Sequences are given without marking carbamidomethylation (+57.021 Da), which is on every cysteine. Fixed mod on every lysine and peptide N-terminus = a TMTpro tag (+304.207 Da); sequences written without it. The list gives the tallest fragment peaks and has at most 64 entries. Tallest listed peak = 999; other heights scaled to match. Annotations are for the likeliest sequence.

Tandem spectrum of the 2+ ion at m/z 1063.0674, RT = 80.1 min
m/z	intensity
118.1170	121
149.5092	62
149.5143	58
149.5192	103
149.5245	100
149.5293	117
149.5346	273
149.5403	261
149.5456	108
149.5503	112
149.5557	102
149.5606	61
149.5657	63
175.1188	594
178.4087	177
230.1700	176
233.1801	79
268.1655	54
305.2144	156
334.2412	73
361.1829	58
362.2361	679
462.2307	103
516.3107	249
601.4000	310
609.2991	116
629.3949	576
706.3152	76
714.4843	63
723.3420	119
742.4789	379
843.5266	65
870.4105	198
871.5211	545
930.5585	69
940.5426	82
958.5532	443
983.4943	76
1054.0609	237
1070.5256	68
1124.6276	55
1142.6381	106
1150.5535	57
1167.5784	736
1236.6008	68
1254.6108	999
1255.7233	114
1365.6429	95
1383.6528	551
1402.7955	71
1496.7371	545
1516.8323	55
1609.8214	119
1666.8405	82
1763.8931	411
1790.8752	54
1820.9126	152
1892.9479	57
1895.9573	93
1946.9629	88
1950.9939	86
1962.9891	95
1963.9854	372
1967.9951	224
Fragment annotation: 175.12 = y1 | 361.18 = y3 | 462.23 = y4 | 609.30 = y5 | 723.34 = y6 | 870.41 = y7 | 983.49 = y8 | 1070.53 = y9 | 1167.58 = y10 | 1254.61 = y11 | 1383.65 = y12 | 1496.74 = y13 | 1609.82 = y14 | 1666.84 = y15 | 1763.89 = y16 | 362.24 = b1 | 516.31 = b3 | 629.39 = b4 | 742.48 = b5 | 871.52 = b6 | 958.55 = b7 | 1142.64 = b9 | 1255.72 = b10 | 1402.80 = b11 | 1516.83 = b12 | 706.32 = y6-17 | 1150.55 = y10-17 | 1236.60 = y11-18 | 1365.64 = y12-18 | 940.54 = b7-18 | 1124.63 = b9-18 | 334.24 = a1 | 601.40 = a4 | 714.48 = a5 | 843.53 = a6 | 930.56 = a7 | 1054.06 = p-18^2+ | 268.17 = int. PGL | 305.21 = tag ion
Best hit: GPGLLESPSIFNFTADR, 99%
Modified residues: only the fixed ones
Monoisotopic mass: 2124.1176 Da
Matched intensity: 75%
Bond coverage: 15 of 16
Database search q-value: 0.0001
Precursor neutral mass: 2124.120 Da
Order not fixed by the main ion series: A15-D16

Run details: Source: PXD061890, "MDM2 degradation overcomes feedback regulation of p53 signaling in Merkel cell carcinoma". Species: Homo sapiens. The proteins were cleaved with trypsin. Instrument: Orbitrap Fusion Lumos (fragmentation by HCD).